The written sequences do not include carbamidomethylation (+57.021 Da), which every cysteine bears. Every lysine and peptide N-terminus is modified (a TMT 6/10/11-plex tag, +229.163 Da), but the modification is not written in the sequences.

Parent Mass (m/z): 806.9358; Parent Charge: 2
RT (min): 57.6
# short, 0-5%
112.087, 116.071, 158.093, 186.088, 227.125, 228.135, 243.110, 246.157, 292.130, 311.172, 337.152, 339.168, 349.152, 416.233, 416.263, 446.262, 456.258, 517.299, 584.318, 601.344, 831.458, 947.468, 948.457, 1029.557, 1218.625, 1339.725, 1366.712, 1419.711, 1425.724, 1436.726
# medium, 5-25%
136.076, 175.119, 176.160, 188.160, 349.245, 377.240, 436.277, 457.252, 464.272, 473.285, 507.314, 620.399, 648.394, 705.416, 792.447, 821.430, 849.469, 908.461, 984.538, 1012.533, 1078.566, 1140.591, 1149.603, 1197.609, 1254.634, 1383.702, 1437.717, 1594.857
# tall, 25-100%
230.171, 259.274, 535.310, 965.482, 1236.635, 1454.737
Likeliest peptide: FSAIGSGYQGGLAR 99%
Precursor mass error: -0.1 ppm
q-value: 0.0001
Protein: General stress protein 16U (yceD, P80875)
Protein's organism: Bacillus subtilis
Peak labels: 175.119 -> y1, 246.157 -> y2, 416.263 -> y4, 473.285 -> y5, 601.344 -> y6, 821.430 -> y8, 908.461 -> y9, 965.482 -> y10, 1078.566 -> y11, 1149.603 -> y12, 1236.635 -> y13, 377.240 -> b1, 464.272 -> b2, 535.310 -> b3, 648.394 -> b4, 705.416 -> b5, 792.447 -> b6, 849.469 -> b7, 1012.533 -> b8, 1140.591 -> b9, 1197.609 -> b10, 1254.634 -> b11, 158.093 -> y1-17, 456.258 -> y5-17, 584.318 -> y6-17, 947.468 -> y10-18, 948.457 -> y10-17, 1218.625 -> y13-18, 446.262 -> b2-18, 517.299 -> b3-18, 831.458 -> b7-18, 349.245 -> a1, 436.277 -> a2, 507.314 -> a3, 620.399 -> a4, 984.538 -> a8, 186.088 -> internal QG, 228.135 -> internal GGL, 243.110 -> internal QGG, 292.130 -> internal YQ, 349.152 -> internal GYQ, 112.087 -> Imm-R-17, 136.076 -> Imm-Y, 230.171 -> cleaved tag

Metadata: Sample: Bacillus subtilis PY79. Recorded for this sample: strain: PY79; material: mature spores; extract: high pH reversed-phase peptide fraction; fraction: 6. Cleavage enzyme: trypsin. Run on Orbitrap Fusion.